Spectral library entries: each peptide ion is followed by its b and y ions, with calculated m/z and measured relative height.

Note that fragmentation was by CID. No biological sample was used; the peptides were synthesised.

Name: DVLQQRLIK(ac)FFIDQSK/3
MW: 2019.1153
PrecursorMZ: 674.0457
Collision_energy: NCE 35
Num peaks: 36
215.103 4 b2
234.145 4 y2
239.119 1 y4^2
328.187 6 b3
362.203 8 y3
369.195 3 y6^2
370.706 3 b6^2
427.248 6 b7^2
442.729 7 y7^2
456.245 4 b4
477.230 53 y4
483.790 25 b8^2
527.782 27 y8^2
568.843 100 b9^2
584.304 9 b5
590.314 76 y5
640.866 3 y10^2
642.377 66 b10^2
715.911 61 b11^2
718.917 14 y11^2
737.383 59 y6
740.405 3 b6
772.453 30 b12^2
782.946 13 y12^2
829.967 16 b13^2
846.975 32 y13^2
853.489 10 b7
884.451 65 y7
893.996 18 b14^2
903.517 35 y14^2
937.512 31 b15^2
966.573 16 b8
1054.557 24 y8
1136.679 7 b9
1167.641 3 y9
1283.747 2 b10

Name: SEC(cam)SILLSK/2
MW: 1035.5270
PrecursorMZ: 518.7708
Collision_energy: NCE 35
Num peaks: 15
217.082 28 b2
234.145 14 y2
347.229 16 y3
377.113 10 b3
410.733 33 y7^2
460.313 17 y4
464.145 7 b4
475.255 2 y8^2
573.397 7 y5
577.229 4 b5
660.429 33 y6
690.313 8 b6
803.397 13 b7
820.460 100 y7
890.429 3 b8

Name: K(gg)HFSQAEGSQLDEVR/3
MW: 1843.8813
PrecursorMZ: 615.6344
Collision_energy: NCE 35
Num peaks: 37
175.119 2 y1
202.119 1 y3^2
264.140 1 b3^2
274.187 26 y2
316.174 3 y5^2
371.685 12 b5^2
380.204 19 b2
403.230 21 y3
407.204 20 b6^2
423.719 14 y7^2
452.230 15 y8^2
471.725 78 b7^2
500.236 50 b8^2
516.751 16 y9^2
518.257 100 y4
527.273 14 b3
543.752 63 b9^2
552.270 25 y10^2
607.781 65 b10^2
631.341 94 y5
659.815 5 y12^2
664.323 93 b11^2
721.837 26 b12^2
733.350 17 y13^2
742.363 23 b5
759.400 38 y6
786.358 38 b13^2
801.879 6 y14^2
813.400 22 b6
835.892 36 b14^2
846.432 19 y7
903.453 48 y8
942.443 26 b7
999.464 8 b8
1032.496 7 y9
1086.496 6 b9
1103.533 3 y10

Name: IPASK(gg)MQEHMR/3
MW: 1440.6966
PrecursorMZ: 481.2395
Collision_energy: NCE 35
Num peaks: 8
211.144 3 b2
416.184 7 y6^2
537.253 3 y7^2
572.261 7 y4
580.769 10 y8^2
611.351 3 b5
616.287 70 y9^2
664.814 100 y10^2

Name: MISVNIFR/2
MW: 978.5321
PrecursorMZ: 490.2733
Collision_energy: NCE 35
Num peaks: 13
175.119 1 y1
245.132 21 b2
322.187 6 y2
332.164 3 b3
368.211 2 y6^2
424.753 2 y7^2
431.232 1 b4
435.271 2 y3
549.314 12 y4
648.383 6 y5
658.359 2 b6
735.415 100 y6
848.499 5 y7